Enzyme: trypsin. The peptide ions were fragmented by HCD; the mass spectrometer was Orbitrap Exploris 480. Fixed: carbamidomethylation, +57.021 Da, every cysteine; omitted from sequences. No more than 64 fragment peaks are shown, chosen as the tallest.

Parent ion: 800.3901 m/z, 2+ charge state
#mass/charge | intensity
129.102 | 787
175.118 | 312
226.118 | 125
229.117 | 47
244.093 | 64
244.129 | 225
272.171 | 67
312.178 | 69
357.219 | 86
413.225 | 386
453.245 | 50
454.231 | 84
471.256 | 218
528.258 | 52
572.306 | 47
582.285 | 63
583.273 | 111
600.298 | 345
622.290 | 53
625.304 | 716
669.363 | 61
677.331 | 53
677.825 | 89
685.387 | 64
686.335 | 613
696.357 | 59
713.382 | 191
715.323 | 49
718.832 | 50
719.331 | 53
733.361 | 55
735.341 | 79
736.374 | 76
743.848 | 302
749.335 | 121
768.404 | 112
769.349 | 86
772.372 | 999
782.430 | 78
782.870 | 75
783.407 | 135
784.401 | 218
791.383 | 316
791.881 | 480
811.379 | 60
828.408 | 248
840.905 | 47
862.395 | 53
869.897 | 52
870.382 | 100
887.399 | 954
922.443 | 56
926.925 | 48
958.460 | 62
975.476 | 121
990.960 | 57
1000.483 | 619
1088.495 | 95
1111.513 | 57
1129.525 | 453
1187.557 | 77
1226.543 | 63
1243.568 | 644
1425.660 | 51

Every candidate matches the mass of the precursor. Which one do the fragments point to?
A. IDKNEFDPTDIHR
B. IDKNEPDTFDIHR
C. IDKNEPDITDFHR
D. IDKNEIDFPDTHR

D.

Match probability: 0.99
Matched peaks: y1 at 175.118; b2 at 229.117; int. NE at 244.093; int. DK at 244.129; y2 at 312.178; y3 at 413.225; b4-H2O at 453.245; b4-NH3 at 454.231; b4 at 471.256; a5 at 572.306; b5-H2O at 582.285; b5-NH3 at 583.273; b5 at 600.298; y10^2 at 622.290; y5 at 625.304; y11-H2O^2 at 677.331; y11-NH3^2 at 677.825; a6 at 685.387; y11^2 at 686.335; b6-NH3 at 696.357; b6 at 713.382; y12-NH3^2 at 735.341; y12^2 at 743.848; y6 at 772.372; p-H2O^2 at 791.383; p-NH3^2 at 791.881; b7-NH3 at 811.379; b7 at 828.408; y7 at 887.399; b8 at 975.476; y8 at 1000.483; y9-H2O at 1111.513; y9 at 1129.525; b10 at 1187.557; y10-NH3 at 1226.543; y10 at 1243.568; b12 at 1425.660